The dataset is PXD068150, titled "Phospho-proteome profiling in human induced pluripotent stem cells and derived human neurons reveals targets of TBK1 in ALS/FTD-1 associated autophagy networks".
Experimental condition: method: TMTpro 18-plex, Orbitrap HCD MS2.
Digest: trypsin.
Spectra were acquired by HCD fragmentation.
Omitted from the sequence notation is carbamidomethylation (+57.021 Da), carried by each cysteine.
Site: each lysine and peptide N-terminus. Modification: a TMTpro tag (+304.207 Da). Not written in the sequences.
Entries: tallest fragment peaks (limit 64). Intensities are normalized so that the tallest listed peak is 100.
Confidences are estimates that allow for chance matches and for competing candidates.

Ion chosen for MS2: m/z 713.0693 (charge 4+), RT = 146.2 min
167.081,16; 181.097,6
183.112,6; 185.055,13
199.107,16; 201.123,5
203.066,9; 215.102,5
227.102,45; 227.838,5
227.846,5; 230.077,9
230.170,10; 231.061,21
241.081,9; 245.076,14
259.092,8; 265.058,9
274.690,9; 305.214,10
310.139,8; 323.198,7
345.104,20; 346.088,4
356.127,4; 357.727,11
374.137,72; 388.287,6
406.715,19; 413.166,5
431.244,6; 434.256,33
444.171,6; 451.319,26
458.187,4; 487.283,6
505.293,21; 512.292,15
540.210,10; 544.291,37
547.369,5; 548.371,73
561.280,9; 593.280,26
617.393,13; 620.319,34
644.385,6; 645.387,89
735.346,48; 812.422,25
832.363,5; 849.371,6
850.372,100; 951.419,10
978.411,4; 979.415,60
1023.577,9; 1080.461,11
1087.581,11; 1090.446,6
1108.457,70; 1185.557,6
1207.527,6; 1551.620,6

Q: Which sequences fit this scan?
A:
- EADDDEEVDDNIPEM(ox)PS(ph)PK (99%)

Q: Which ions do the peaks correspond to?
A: 850.372: b5 | 548.371: y2 | 374.137: internal PEM(ox) | 1108.457: b7 | 979.415: b6 | 735.346: b4 | 227.102: internal PE | 544.291: y7-H3PO4++ | 620.319: b3 | 434.256: b1 | 593.280: y7++ | 451.319: y1 | 812.422: y4 | 231.061: internal DD | 505.293: b2 | 345.104: internal DDN | 406.715: y4++ | 199.107: internal PE-CO | 245.076: internal DE | 617.393: y3-H3PO4 | 1087.581: y7-H3PO4 | 357.727: y4-H3PO4++ | 1080.461: a7 | 951.419: a6 | 305.214: cleaved tag | 274.690: y2++ | 230.077: internal DN | 241.081: internal EE-H2O | 265.058: internal PS(ph) | 561.280: y7-CH4SO++ | 203.066: internal DD-CO | 259.092: internal EE | 1090.446: b7-H2O | 431.244: y5-H3PO4++ | 487.283: b2-H2O | 1207.527: b8 | 1185.557: y7 | 1551.620: b11 | 444.171: internal VDDN | 215.102: internal VD | 832.363: b5-H2O | 458.187: internal DDNI | 346.088: internal DDD | 356.127: internal PEM(ox)-H2O

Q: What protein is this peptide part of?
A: DNA (cytosine-5)-methyltransferase 1 (DNMT1, P26358), residues 698 to 716.